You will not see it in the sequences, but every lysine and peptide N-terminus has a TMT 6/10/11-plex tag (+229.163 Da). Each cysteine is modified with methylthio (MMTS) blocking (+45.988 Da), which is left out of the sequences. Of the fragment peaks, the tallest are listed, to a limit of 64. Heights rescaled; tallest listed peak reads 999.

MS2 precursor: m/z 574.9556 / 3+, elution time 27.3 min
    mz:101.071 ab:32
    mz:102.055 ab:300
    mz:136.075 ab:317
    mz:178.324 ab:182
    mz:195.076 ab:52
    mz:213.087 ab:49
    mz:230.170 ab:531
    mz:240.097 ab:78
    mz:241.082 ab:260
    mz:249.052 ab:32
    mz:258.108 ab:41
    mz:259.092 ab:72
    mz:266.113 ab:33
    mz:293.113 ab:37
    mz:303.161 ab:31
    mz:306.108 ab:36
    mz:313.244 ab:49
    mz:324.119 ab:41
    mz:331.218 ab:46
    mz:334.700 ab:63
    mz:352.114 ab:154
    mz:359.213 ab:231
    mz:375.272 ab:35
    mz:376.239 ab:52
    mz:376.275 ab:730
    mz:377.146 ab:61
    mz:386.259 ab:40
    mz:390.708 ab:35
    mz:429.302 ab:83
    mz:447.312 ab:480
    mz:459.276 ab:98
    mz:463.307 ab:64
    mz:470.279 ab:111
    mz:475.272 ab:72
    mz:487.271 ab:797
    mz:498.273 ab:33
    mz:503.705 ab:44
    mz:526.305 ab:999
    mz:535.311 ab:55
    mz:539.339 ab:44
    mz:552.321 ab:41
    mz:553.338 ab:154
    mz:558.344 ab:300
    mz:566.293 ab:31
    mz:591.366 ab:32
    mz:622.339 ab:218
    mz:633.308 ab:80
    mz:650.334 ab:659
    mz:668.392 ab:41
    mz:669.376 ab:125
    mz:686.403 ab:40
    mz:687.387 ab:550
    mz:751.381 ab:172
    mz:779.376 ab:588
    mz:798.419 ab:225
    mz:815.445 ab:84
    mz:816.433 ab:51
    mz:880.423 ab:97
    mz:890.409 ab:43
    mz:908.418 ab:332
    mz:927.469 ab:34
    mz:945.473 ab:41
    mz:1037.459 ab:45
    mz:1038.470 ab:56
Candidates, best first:
  EQYEEEQE[Dehydrated]AK | 90%
Theoretical neutral mass: 1721.8514 Da; Matched intensity: 70%; Backbone bonds with an ion: 9 of 9; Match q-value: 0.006; Observed mass: 1721.845 Da; Order taken from the database: none
Fragment ions:
mz,ion
376.275,y1
447.312,y2
558.344,y3
686.403,y4
815.445,y5
359.213,b1
487.271,b2
650.334,b3
779.376,b4
908.418,b5
1037.459,b6
429.302,y2-H2O
668.392,y4-H2O
669.376,y4-NH3
334.700,y4-H2O++
798.419,y5-NH3
927.469,y6-NH3
633.308,b3-NH3
890.409,b5-H2O
331.218,a1
459.276,a2
622.339,a3
751.381,a4
880.423,a5
240.097,int(QE[Dehydrated])
241.082,int(EE-H2O)
258.108,int(EQ)
259.092,int(EE)
293.113,int(YE)
101.071,Imm-Q
102.055,Imm-E
136.075,Imm-Y
230.170,cleaved tag
1038.470,b6 M+1

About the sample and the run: Source species: Mus musculus. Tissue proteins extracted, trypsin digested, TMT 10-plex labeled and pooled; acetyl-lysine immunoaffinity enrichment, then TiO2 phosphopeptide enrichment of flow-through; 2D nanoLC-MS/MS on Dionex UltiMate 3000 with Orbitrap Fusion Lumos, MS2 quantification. Sample conditions: strain: C57BL/6J; material: quadriceps muscle; extract: TiO2 phosphopeptide enrichment (acetyl-lysine flow-through); sex: female; mixed groups: young, aged, aged + Corylin, pooled reference. Digestion protease: trypsin. What were the spectra measured on? Orbitrap Fusion Lumos.